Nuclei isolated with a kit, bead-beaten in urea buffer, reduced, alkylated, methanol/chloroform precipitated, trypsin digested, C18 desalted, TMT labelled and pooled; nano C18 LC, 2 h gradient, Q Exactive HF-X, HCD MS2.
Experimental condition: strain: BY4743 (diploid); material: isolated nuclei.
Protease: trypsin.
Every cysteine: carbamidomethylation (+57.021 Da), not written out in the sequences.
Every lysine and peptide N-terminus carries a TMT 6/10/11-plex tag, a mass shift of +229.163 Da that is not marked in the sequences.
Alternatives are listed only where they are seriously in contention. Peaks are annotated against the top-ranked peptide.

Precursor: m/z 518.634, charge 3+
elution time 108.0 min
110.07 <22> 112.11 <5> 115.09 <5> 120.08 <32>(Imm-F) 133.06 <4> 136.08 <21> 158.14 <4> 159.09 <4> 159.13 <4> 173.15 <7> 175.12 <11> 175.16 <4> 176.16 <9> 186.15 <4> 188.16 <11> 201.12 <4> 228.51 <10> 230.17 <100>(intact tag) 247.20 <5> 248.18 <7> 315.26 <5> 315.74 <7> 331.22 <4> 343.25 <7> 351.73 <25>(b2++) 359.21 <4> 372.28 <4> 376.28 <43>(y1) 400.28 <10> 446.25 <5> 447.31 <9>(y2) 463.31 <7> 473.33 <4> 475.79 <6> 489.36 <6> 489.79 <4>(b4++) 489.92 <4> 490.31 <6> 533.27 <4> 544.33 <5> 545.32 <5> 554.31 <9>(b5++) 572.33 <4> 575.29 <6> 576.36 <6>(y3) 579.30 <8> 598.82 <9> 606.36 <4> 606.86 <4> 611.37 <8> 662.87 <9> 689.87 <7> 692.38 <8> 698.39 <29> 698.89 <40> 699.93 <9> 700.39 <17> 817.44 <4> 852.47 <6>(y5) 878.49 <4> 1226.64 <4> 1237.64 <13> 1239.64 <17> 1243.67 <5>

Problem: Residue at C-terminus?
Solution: Lysine, i.e. K.

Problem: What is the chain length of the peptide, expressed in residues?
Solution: It contains 7 residues.

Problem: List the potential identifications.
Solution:
- KDFEEAK (prob. 85%)

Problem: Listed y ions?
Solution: y1, y2, y3 and y5.

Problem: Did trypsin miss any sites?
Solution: The number of missed sites is 1: after K1.

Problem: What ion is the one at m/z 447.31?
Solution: What appears at m/z 447.31 is y2, namely the last 2 residues (AK), charge 1+.